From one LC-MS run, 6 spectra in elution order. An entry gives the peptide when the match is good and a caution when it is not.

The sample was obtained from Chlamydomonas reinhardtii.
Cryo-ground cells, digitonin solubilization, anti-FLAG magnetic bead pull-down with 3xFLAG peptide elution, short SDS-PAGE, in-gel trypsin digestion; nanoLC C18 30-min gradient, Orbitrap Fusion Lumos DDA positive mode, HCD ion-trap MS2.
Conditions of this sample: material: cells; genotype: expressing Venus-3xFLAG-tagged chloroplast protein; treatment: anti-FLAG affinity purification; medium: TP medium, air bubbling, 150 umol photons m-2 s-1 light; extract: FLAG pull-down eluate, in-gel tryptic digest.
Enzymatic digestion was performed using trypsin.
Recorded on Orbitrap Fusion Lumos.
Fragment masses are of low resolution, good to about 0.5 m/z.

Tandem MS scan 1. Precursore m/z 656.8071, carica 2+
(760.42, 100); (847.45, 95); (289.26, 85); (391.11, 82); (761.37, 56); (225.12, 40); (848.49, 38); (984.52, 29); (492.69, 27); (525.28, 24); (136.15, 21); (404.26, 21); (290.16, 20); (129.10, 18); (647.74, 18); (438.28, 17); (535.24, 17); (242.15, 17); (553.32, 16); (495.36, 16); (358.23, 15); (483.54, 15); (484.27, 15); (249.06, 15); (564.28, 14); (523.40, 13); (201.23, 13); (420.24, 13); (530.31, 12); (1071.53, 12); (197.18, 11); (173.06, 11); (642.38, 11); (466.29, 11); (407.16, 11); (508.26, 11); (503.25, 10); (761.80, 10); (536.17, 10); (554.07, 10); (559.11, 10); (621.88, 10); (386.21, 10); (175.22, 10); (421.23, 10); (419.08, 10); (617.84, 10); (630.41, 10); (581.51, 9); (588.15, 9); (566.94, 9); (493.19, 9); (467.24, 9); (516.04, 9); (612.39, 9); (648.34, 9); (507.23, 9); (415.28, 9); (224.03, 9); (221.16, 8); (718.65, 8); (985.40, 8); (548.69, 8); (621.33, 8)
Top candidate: AGLSHSPVC(+57.02)N(+0.98)GGR
Probability correct: 95%
Labelled peaks: 129.10 b(2), 175.22 y(1), 242.15 b(3), 289.26 y(3), 386.21 y(4)-H2O, 404.26 y(4), 438.28 a(5), 466.29 b(5), 535.24 b(6)-H2O, 553.32 b(6), 564.28 y(5), 621.33 y(12)^2, 647.74 p-H2O^2, 760.42 y(7), 761.37 y(7)+i, 847.45 y(8), 848.49 y(8)+i, 984.52 y(9), 985.40 y(9)+i, 1071.53 y(10)

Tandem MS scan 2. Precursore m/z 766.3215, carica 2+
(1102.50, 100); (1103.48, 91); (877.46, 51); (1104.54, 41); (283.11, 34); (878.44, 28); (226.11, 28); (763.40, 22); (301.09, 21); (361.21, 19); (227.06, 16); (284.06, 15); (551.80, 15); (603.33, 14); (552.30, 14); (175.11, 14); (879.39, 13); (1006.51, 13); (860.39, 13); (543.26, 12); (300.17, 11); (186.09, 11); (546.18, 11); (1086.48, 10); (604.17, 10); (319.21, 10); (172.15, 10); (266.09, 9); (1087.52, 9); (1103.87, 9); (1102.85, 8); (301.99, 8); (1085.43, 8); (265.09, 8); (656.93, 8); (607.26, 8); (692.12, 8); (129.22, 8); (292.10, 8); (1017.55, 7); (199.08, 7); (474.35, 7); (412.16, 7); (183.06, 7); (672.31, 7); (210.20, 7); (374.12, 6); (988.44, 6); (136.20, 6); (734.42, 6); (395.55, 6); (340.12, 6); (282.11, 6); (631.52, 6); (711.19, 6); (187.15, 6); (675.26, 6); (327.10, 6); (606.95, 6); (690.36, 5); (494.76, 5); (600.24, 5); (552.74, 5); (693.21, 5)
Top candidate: ENGQPQ(+0.98)NC(+57.02)GGQWR
Probability correct: 70%
Not ruled out: ENGQPQN(+0.98)C(+57.02)GGQWR (20%); ENGQ(+0.98)PQNC(+57.02)GGQWR (5%)
Same sequence; the site is what is uncertain.
Labelled peaks, taking the likeliest candidate: 175.11 y(1), 226.11 b(2)-H2O, 283.11 b(3)-H2O, 301.09 b(3), 361.21 y(2), 412.16 b(4)-NH3, 546.18 y(4), 552.30 y(9)^2, 603.33 y(5), 763.40 y(6), 860.39 y(7)-NH3, 877.46 y(7), 878.44 y(7)+i, 988.44 y(8)-H2O, 1006.51 y(8), 1085.43 y(9)-H2O, 1086.48 y(9)-NH3, 1087.52 y(9)-NH3+i, 1103.48 y(9)

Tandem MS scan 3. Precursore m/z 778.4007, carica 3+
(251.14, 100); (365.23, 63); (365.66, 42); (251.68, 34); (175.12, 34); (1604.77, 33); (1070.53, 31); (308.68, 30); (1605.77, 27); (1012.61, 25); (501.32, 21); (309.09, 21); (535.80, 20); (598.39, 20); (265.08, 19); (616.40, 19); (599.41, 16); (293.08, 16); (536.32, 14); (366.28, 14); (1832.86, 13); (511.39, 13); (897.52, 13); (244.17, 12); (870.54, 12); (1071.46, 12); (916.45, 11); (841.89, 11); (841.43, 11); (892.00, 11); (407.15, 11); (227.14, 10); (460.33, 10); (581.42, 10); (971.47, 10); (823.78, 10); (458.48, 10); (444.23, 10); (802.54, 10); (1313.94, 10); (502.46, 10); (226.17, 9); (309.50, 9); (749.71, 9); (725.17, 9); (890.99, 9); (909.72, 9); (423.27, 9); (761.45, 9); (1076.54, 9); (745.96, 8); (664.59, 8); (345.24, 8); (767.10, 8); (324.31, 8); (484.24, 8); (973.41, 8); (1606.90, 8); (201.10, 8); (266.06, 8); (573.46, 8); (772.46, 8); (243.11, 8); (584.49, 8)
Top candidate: SDLERQNQEYQ(+0.98)VLLDVRAR
Probability correct: 80%
Not ruled out: YENEVALRQSVEADINGLRR at M+1 (5%)
More than one peptide fits the precursor and some of the fragments.
Labelled peaks, taking the likeliest candidate: 175.12 y(1), 251.14 y(4)^2, 308.68 y(5)^2, 365.23 b(6)^2 or y(6)^2, 484.24 y(4)-NH3, 501.32 y(4), 502.46 y(4)+i, 536.32 y(9)^2, 598.39 y(5)-H2O, 616.40 y(5), 745.96 y(12)^2, 749.71 y(18)^3, 772.46 p-H2O^3, 971.47 b(8), 1070.53 y(9), 1071.46 y(9)+i, 1604.77 b(13) or y(13), 1832.86 b(15)

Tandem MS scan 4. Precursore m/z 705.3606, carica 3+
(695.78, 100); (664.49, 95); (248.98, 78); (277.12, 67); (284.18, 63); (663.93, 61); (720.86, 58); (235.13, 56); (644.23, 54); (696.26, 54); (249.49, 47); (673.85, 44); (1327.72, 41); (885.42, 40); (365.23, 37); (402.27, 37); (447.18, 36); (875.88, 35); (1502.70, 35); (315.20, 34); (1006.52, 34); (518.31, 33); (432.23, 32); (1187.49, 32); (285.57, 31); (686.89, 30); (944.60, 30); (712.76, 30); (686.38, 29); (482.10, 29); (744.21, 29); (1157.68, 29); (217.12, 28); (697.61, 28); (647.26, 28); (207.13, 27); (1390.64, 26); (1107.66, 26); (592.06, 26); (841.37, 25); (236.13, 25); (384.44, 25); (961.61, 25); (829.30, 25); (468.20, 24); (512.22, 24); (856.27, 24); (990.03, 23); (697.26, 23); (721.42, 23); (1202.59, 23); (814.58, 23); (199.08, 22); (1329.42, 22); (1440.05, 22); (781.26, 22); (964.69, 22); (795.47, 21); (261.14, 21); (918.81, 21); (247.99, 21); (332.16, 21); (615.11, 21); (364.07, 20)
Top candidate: FESFVLPGETKM(+15.99)DLTGLGR at M+1
Probability correct: 70%
Labelled peaks: 248.98 a(2), 277.12 b(2), 364.07 b(3), 402.27 y(4), 432.23 y(12)^3, 647.26 y(12)^2, 686.89 y(13)-H2O^2, 695.78 y(13)^2, 856.27 b(15)^2, 875.88 y(16)^2 or b(16)-H2O^2, 885.42 b(16)^2, 918.81 y(17)^2, 1006.52 y(9) or b(9), 1107.66 y(10) or b(10), 1390.64 y(13)

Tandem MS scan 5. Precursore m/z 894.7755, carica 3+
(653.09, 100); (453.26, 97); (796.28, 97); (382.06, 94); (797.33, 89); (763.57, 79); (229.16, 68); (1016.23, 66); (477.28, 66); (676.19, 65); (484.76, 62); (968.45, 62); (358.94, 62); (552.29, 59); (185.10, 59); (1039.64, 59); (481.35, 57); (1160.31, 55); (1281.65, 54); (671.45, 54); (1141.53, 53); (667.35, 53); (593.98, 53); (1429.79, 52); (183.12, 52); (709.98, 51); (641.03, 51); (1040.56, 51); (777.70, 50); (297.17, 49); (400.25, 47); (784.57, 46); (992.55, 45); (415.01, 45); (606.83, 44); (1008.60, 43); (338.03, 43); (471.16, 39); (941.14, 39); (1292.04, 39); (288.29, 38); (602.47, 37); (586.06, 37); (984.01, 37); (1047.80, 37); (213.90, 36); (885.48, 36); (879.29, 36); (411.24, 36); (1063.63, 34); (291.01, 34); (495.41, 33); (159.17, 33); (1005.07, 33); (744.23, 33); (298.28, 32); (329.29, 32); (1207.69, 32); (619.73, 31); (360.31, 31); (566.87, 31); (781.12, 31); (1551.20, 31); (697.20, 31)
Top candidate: unknown

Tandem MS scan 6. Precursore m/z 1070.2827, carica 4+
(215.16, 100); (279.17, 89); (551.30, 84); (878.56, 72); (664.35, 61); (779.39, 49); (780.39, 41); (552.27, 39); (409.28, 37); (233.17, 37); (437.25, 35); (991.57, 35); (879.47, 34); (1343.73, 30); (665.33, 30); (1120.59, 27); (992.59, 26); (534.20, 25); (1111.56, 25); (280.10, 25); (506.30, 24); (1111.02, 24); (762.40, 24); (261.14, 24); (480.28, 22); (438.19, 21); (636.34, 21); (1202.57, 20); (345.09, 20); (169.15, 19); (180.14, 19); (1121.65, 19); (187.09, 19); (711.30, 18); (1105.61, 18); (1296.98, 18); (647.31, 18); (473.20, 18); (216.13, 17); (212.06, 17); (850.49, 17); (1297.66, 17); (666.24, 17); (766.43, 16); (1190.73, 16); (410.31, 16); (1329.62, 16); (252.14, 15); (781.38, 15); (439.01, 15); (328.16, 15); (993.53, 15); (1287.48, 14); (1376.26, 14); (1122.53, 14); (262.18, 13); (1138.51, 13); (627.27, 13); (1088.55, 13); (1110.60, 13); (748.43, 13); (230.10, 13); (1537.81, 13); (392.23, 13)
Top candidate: unidentified